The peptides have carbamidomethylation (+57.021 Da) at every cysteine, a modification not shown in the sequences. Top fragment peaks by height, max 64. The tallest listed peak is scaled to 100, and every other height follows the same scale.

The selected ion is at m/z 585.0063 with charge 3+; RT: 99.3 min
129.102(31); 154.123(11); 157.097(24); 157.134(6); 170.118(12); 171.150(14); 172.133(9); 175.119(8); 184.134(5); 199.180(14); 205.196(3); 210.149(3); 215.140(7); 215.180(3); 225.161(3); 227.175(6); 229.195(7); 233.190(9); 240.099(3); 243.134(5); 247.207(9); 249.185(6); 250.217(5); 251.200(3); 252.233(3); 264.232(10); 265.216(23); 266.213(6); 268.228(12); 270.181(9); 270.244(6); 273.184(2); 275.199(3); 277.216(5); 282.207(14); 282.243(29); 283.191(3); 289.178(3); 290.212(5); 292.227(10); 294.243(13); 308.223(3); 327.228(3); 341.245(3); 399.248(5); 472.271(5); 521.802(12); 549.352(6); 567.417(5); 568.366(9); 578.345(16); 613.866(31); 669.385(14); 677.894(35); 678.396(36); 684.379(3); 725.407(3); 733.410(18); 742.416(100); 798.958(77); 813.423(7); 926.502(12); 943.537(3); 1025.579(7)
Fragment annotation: 175.119 (y1), 943.537 (y7), 472.271 (y7^2+), 521.802 (y8^2+), 578.345 (y9^2+), 613.866 (y10^2+), 677.894 (y11^2+), 742.416 (y12^2+), 798.958 (y13^2+), 157.097 (b1), 270.181 (b2), 684.379 (y5-17), 813.423 (y6-17), 926.502 (y7-17), 1025.579 (y8-17), 669.385 (y11-17^2+), 733.410 (y12-18^2+), 129.102 (a1), 215.140 (int. LE-28), 243.134 (int. LE), 678.396 (y11^2+ 13C)
Top hit: [+43.0058]-LLEQALVIEEQLRR 99%
Modifications: carbamylation on the N-terminus | Formula: C76H133N23O24 | Share of listed intensity explained: 59% | Precursor neutral mass: 1751.997 Da | Residues whose order the peaks leave open: I8-R13

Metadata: In terms of species, the sample is from Homo sapiens. The peptides result from digestion with trypsin. Note that fragmentation was by HCD.